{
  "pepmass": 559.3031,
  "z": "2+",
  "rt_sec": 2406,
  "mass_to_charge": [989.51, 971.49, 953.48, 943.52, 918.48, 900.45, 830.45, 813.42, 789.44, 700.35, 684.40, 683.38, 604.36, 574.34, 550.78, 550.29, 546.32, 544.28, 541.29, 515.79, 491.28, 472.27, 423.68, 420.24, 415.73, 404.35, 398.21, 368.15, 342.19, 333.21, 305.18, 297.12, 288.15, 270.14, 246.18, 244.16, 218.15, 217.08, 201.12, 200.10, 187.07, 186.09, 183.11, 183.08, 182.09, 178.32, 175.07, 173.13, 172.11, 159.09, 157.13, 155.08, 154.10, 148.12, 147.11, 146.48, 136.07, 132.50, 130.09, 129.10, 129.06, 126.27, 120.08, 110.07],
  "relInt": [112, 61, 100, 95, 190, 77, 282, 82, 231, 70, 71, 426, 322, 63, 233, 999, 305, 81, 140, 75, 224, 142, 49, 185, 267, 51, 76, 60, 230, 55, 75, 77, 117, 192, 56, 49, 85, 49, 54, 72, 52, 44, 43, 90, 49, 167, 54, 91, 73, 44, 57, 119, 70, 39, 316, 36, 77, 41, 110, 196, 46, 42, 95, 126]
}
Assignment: SSLFHGALSAK [99%]
Modifications: none
Elemental formula: C50H80N14O15
Monoisotopic mass: 1116.5928 Da
Error: -1.0 ppm
Share of listed intensity explained: 60%
Bonds covered: 9 of 10
Order not fixed by the main ion series: G6-A7
Matched peaks: 147.11 [y1 +K], 218.15 [y2 +A], 305.18 [y3 +S], 546.32 [y6 +GAL], 683.38 [y7 +H], 342.19 [y7++], 830.45 [y8 +F], 415.73 [y8++], 943.52 [y9 +L], 472.27 [y9++], 515.79 [y10++ +S], 175.07 [b2 +SS], 288.15 [b3 +L], 700.35 [b7], 813.42 [b8 +L], 900.45 [b9 +S], 971.49 [b10 +A], 129.10 [y1-H2O], 130.09 [y1-NH3], 201.12 [y2-NH3], 270.14 [b3-H2O], 398.21 [b8-H2O++], 953.48 [b10-H2O], 550.29 [prec-H2O++], 550.78 [prec-NH3++], 129.06 [internal GA], 110.07 [immonium H], 120.08 [immonium F]

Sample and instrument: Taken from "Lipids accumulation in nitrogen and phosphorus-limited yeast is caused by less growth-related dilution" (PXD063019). The study's record names Yarrowia lipolytica and Rhodotorula toruloides. Protein cleavage by trypsin. Fragmentation = HCD.